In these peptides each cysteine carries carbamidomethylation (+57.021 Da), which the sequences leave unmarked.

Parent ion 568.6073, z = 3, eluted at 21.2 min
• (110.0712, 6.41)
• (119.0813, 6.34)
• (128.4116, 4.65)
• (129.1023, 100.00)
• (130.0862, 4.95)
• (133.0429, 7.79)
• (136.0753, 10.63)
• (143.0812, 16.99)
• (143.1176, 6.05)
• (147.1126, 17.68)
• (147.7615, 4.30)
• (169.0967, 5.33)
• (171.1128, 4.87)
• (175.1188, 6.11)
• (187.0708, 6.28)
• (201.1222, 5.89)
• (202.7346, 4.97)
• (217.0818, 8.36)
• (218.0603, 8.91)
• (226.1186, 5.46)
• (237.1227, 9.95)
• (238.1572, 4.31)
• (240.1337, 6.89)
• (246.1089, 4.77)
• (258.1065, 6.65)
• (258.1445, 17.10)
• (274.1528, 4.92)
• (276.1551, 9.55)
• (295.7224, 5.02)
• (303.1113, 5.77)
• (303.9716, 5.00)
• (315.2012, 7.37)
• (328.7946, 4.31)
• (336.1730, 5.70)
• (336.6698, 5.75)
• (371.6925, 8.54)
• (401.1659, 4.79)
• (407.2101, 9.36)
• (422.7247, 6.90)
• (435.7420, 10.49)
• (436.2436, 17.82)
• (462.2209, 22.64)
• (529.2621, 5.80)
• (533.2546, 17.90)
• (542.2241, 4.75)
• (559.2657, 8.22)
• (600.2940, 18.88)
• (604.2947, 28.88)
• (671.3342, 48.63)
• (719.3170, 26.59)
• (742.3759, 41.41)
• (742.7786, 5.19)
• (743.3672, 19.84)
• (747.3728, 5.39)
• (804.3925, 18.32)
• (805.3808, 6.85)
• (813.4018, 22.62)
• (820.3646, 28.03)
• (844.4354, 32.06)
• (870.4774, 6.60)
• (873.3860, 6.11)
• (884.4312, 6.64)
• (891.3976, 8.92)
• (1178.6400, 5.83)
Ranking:
#1 KEEAAAAAAATDAAGEEK (99%)
PTMs: none
Calculated mass: 1702.8010 Da
Precursor error: -0.5 ppm
Bonds covered: 13 of 17
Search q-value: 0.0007
Protein match: Os02g0285300 protein (Os02g0285300, Q6K4S7)
Residues: 154-171
Explained peaks: 129.10 (y1-H2O), 671.33 (b7), 742.38 (b8), 604.29 (y6), 820.36 (y8), 719.32 (y7), 462.22 (y4), 813.40 (b9), 600.29 (b6), 533.25 (y5), 147.11 (y1), 258.14 (b2), 143.08 (internal AA), 276.16 (y2), 407.21 (b9²⁺), 891.40 (y9), 371.69 (b8²⁺), 217.08 (internal TD), 240.13 (b2-H2O), 258.11 (internal DAA), 884.43 (b10), 187.07 (internal DA), 873.39 (y9-H2O), 529.26 (b5), 336.17 (b7²⁺), 130.09 (y1-NH3), 401.17 (internal EEAA)

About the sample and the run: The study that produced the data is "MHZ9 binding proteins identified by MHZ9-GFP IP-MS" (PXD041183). Species of origin: Oryza sativa. The sample: material: etiolated seedlings; treatment: ethylene; dose: 10 μL/L; time: 8 h ethylene, 2-day-old seedlings; extract: GFP-Trap immunoprecipitation. The proteins underwent trypsin digestion. Mass spectrometer used: Q Exactive.